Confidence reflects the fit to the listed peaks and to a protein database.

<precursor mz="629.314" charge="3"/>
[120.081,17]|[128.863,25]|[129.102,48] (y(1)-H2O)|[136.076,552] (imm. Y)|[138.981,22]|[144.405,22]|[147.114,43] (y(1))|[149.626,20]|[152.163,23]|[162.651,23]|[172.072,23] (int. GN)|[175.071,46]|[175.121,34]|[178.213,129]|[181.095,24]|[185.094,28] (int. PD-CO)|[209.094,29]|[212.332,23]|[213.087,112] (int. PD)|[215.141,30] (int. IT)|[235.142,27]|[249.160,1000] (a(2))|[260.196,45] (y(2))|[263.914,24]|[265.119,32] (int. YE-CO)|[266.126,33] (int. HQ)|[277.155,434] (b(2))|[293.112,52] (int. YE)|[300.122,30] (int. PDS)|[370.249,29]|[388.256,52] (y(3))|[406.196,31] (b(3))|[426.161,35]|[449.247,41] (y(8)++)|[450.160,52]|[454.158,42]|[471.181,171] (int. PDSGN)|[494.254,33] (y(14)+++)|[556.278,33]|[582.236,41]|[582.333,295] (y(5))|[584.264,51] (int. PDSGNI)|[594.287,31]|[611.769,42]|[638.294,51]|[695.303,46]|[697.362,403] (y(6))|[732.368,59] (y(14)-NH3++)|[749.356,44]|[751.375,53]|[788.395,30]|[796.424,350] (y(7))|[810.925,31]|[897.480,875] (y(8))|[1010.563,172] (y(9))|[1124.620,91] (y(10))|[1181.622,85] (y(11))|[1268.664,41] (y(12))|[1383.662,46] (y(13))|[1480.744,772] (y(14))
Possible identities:
* LYEPDSGNITVDGHQLK [99%]
PTMs: none
Molecular formula: C82H128N22O29
From protein: ABC-type xenobiotic transporter (LOC113507463, A0A7E5X0W0)
Location: 420-436
Species: Trichoplusia ni
Order not fixed by the main ion series: L1-Y2, G13-H14

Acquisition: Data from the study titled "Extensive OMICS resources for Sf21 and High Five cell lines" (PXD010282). Species in the dataset: Spodoptera frugiperda and Trichoplusia ni. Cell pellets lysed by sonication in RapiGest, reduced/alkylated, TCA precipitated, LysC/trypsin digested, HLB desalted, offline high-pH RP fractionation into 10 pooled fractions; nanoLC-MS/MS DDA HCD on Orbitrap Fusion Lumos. The sample was digested using trypsin. Peaks come from MaxQuant's processed lists, in which most multiply charged fragments are given as 1+.